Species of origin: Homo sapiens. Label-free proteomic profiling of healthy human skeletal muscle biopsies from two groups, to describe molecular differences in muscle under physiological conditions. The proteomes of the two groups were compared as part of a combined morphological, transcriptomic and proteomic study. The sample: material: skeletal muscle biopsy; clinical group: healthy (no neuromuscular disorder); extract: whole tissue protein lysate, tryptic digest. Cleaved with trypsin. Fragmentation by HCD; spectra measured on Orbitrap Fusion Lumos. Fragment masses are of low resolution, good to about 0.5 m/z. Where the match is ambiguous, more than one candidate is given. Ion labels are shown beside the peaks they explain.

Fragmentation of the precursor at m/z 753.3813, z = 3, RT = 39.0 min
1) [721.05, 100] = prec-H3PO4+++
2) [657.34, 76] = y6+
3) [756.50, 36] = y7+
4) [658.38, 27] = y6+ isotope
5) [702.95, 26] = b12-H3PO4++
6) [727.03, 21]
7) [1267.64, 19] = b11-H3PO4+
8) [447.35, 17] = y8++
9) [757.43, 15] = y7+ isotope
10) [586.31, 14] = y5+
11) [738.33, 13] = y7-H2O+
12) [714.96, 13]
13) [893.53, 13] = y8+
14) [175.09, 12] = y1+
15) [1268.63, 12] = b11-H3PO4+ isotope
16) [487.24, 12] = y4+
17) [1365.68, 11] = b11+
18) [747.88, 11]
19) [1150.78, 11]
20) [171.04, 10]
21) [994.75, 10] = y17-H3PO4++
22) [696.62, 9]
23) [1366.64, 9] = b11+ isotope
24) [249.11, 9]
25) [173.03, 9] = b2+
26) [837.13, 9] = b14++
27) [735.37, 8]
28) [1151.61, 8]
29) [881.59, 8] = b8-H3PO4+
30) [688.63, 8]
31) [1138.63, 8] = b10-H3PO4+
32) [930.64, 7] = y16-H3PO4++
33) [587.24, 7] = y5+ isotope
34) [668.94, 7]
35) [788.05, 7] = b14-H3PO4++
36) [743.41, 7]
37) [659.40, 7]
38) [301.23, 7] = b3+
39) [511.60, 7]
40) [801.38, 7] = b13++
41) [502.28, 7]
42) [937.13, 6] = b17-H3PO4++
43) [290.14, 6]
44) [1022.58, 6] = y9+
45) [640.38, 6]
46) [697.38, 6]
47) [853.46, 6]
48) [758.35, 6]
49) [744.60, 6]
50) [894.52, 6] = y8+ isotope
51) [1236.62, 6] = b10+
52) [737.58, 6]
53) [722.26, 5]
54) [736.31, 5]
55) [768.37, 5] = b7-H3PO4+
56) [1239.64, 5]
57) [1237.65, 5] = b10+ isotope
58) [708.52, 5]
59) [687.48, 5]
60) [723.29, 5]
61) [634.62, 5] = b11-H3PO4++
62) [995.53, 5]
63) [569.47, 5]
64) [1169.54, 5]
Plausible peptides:
1. TAQLERS(ph)LQEEHVAVAQLR	strong, 95%
Mods: phosphorylation on S7; Elemental formula: C92H157N30O34P; Theoretical neutral mass: 2257.1216 Da; Precursor error: +0.2 ppm; Share of listed intensity explained: 70%; Backbone bonds with an ion: 9 of 18; Order not fixed by the main ion series: T1-A2, L4-E10, A16-L18